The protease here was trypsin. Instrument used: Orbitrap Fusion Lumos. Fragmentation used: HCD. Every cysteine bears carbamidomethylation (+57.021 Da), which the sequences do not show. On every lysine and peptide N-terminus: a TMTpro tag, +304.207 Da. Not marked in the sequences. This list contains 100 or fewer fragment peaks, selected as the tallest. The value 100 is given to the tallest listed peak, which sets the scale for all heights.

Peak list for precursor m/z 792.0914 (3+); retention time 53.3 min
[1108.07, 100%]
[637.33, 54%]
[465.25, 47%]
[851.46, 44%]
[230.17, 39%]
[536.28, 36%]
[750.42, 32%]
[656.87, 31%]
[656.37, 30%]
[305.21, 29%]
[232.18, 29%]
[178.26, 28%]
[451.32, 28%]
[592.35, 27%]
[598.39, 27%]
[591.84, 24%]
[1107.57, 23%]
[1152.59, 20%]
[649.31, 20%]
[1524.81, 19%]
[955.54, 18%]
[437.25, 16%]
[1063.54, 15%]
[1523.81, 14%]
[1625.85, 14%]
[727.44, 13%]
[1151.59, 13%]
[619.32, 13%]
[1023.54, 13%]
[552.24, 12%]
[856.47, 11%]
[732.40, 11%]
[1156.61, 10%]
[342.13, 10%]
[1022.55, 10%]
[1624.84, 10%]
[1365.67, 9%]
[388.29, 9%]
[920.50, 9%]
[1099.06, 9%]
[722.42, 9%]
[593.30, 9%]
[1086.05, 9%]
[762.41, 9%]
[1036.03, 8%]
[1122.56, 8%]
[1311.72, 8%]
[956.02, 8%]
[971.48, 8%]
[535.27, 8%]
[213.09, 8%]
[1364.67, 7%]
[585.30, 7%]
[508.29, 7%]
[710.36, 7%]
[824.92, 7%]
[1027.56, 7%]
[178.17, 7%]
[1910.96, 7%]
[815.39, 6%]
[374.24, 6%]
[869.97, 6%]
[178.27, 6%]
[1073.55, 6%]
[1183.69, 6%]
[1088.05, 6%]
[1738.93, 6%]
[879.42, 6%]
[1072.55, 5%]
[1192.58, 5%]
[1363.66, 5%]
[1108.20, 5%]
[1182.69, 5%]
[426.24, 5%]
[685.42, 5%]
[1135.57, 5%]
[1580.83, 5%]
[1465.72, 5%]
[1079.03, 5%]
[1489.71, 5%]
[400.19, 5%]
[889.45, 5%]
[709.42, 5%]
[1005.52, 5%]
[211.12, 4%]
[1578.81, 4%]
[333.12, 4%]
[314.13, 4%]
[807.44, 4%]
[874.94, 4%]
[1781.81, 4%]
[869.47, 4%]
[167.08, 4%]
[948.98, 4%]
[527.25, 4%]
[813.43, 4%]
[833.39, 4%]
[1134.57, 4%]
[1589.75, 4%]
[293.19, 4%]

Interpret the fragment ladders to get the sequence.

Precursor (3+) at m/z 792.0914: neutral mass 2373.252 Da.

For the y series, read from the C-terminus and start from water plus a proton (19.018):
y1 451.32: +432.30 = K(+304.21)
y2 598.39: +147.07 = F
y3 727.44: +129.05 = E
y4 856.47: +129.03 = E
y5 955.54: +99.07 = V
y? 1311.72: +356.18 = residues not identified by this step
y? 1523.81: +212.09 = a gap that could be D + P
y? 1624.84: +101.03 = T
Step from the last y ion to MH+: 749.42 = residues not identified by this step

b series (read from the N-terminus; start 1.007, a proton):
b1 465.25: +464.24 = C(+57.02) with the terminal +304.21
b2 536.28: +71.03 = A
b3 637.33: +101.05 = T
b4 750.42: +113.09 = L/I
b5 851.46: +101.04 = T
b7 1063.54: +212.08 = a gap that could be D + P
b8 1192.58: +129.04 = E

b 1192.58 plus y 955.54 differs from the neutral mass plus two protons by 227.15 = a gap that could be A + R, or L/I + N, or Q + V

Partial sequence: CATLT[212.08 Da]E[227.15 Da]VEEFK. Mass does not tell L from I, so L stands for either.

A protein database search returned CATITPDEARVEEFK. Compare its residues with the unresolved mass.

212.08: PD, 212.080 by calculation
227.15: AR, 227.138 by calculation
The peptide's calculated mass is 2373.250 Da.

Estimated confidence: 99%
Marked peaks: 451.32 y1+; 598.39 y2+; 727.44 y3+; 856.47 y4+; 955.54 y5+; 591.84 y7++; 1311.72 y8+; 656.37 y8++; 1523.81 y10+; 762.41 y10++; 1624.84 y11+; 869.47 y12++; 465.25 b1+; 536.28 b2+; 637.33 b3+; 750.42 b4+; 851.46 b5+; 1063.54 b7+; 1192.58 b8+; 710.36 b10++; 709.42 y3-H2O+; 619.32 b3-H2O+; 732.40 b4-H2O+; 437.25 a1+; 508.29 a2+; 722.42 a4+; 314.13 internal TPD; 342.13 internal PDE; 305.21 cleaved tag; 592.35 y7++ iso1; 656.87 y8++ iso1; 869.97 y12++ iso1; 1524.81 y10+ iso1; 1625.85 y11+ iso1